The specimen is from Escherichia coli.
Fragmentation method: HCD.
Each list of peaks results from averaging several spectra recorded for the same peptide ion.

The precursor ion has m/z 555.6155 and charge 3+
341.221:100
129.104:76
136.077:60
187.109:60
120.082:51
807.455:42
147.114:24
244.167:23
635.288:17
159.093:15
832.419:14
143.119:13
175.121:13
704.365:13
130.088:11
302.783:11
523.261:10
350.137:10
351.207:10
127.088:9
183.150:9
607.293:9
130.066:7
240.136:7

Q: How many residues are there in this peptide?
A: 14 residues in total.

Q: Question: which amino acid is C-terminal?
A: It is lysine (K).

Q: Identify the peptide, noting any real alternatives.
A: YADWVVVQEYAPPK [near certain]

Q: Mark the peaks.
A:
y1 147.114
y2 244.167
y3 341.221
y6 704.365
y7 832.419
b3 350.137
b5 635.288
y1-H2O 129.104
y1-NH3 130.088
a5 607.293
Y immonium 136.077
W immonium 159.093

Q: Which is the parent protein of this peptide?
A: Ribosomal RNA large subunit methyltransferase K/L (rlmL, P75864), residues 435 to 448.